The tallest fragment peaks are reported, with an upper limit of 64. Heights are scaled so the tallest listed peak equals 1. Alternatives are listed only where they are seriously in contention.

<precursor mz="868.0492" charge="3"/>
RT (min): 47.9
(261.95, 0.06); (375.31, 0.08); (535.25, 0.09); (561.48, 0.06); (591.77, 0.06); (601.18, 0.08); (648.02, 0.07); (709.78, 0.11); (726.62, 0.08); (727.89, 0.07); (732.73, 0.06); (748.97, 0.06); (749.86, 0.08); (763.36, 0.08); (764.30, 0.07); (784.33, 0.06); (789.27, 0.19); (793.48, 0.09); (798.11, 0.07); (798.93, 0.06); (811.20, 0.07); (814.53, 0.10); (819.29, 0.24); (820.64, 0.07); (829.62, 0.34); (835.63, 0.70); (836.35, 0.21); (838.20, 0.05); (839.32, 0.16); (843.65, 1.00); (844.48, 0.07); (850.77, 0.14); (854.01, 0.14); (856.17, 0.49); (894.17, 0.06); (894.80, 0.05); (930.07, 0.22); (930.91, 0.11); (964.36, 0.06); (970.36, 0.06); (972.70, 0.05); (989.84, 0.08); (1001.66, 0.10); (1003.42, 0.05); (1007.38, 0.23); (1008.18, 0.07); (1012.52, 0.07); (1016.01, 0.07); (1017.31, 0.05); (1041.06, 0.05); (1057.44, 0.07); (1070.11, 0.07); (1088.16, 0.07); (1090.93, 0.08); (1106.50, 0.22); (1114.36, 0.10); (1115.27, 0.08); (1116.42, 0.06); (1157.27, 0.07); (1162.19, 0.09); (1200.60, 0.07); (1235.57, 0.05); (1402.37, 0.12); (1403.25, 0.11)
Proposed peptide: ERAEDGT[+79.9663]GTVAISDIEDDSGELSR
Reliability: 0.45
Not ruled out: ERAEDGTGT[+79.9663]VAISDIEDDSGELSR [0.25]; ERAEDGTGTVAIS[+79.9663]DIEDDSGELSR [0.20]
Organism: Mus musculus
Measured neutral mass: 2601.126 Da
Peak assignments, assuming the first: {"375.31": "y3", "535.25": "b11-H3PO4^2+", "591.77": "b12-H3PO4^2+", "601.18": "b5", "709.78": "y13-NH3^2+ or y13-H2O^2+", "763.36": "y7", "789.27": "b15-H2O^2+", "835.63": "parent-H3PO4^3+", "839.32": "b7", "854.01": "y16^2+ or b16-H2O^2+", "1001.66": "y19^2+", "1007.38": "y9", "1008.18": "y9 isotope", "1114.36": "b21^2+", "1162.19": "b22-H2O^2+", "1235.57": "y11"}

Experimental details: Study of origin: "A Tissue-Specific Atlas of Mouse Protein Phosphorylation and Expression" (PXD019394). The biological source of the sample is Mus musculus. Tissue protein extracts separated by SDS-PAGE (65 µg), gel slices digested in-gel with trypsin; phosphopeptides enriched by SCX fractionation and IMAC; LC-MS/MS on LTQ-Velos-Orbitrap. Sample details: run type: fraction series; material: testis; extract: phosphopeptides, SCX-IMAC enrichment; fraction: 8. Protease for the digest: trypsin. How were the ions fragmented? By CID. The fragment scans are low resolution (about ±0.5 m/z).